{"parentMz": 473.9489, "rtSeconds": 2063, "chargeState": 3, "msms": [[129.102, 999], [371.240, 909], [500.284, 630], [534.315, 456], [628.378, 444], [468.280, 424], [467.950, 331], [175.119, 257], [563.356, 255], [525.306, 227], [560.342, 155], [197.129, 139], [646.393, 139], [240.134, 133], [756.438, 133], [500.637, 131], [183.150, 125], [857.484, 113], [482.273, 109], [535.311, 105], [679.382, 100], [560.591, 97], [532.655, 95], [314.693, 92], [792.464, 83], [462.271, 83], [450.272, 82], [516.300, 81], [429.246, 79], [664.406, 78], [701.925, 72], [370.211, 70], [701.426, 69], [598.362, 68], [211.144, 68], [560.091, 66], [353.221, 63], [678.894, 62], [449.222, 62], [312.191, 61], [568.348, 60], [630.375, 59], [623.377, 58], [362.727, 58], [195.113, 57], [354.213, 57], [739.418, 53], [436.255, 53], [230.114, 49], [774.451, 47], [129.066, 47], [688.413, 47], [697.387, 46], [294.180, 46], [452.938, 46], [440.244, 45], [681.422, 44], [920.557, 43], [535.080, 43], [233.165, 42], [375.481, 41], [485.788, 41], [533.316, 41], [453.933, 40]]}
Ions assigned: y1 = 175.119, int PL-CO = 183.150, a2 = 197.129, int PL = 211.144, int TQ = 230.114, int PLT-H2O = 294.180, int PLT = 312.191, y5 2+ = 314.693, b3 = 353.221, y3-NH3 = 354.213, y6-NH3 2+ = 370.211, y3 = 371.240, y7 2+ = 429.246, b4 = 450.272, precursor-H2O 3+ = 467.950, precursor-H2O 3+ isotope = 468.280, y4-H2O = 482.273, y8 2+ = 485.788, y4 = 500.284, b9-H2O 2+ = 516.300, b9 2+ = 525.306, y9 2+ = 534.315, b5 = 563.356, int PLTQK = 568.348, y10 2+ = 598.362, y5 = 628.378, b6-H2O = 646.393, b6 = 664.406, int PLTQKE = 697.387, y6 = 756.438, b7-H2O = 774.451, b7 = 792.464, y7 = 857.484, b8 = 920.557
Proposed peptides:
1) [Gln->pyro-Glu]-QIKPLTQKEPVR, near certain
Modifications: cyclisation to pyroglutamate on the N-terminus
Chemical formula: C64H110N18O18
Calculated mass: 1418.8245 Da
Mass error: +0.2 ppm
Matched intensity: 66%
Cleavages seen: 9 of 11
Organism: Homo sapiens
Order taken from the database: Q1-I2, P10-V11

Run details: Organism(s): Homo sapiens. Enzymatic digestion was performed using trypsin. These are HCD spectra.